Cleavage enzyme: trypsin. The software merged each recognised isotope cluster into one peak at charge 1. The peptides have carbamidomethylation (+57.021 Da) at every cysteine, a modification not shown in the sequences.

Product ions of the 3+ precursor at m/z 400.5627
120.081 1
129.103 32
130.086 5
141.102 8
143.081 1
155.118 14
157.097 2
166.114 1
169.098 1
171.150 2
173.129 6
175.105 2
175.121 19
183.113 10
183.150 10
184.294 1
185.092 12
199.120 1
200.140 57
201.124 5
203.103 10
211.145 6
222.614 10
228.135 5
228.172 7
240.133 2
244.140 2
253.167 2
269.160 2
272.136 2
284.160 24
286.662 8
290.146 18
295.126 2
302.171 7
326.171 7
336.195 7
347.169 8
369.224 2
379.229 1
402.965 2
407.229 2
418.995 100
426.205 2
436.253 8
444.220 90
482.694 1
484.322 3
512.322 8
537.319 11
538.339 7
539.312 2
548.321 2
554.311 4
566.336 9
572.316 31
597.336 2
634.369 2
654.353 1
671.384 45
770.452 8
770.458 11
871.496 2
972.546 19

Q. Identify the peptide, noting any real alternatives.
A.
1. NITTVVKPGN[Deamidated]R	98%

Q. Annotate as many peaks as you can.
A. y1 +R (175.121), y2 +N[Deamidated] (290.146), y3 +G (347.169), y4 +P (444.220), y4++ (222.614), y5 +K (572.316), y5++ (286.662), y6 +V (671.384), y6++ (336.195), y7 +V (770.452), y8 +T (871.496), y8++ (436.253), y9 +T (972.546), b2 +NI (228.135), y2-H2O (272.136), y6-NH3 (654.353), a2 (200.140), int. TV-CO (173.129), int. TV-H2O (183.113), int. TT-H2O (185.092), int. TV (201.124), int. TT (203.103), int. VK (228.172), int. TTV-H2O (284.160), int. TTV (302.171)

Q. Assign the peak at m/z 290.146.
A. For m/z 290.146, the assignment is y2: the last 2 residues (NR), charge 1+.

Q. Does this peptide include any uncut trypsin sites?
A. No missed sites.

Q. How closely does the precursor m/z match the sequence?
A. From the calculated m/z, 400.5629, an error of -0.6 ppm follows.

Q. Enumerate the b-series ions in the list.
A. b2.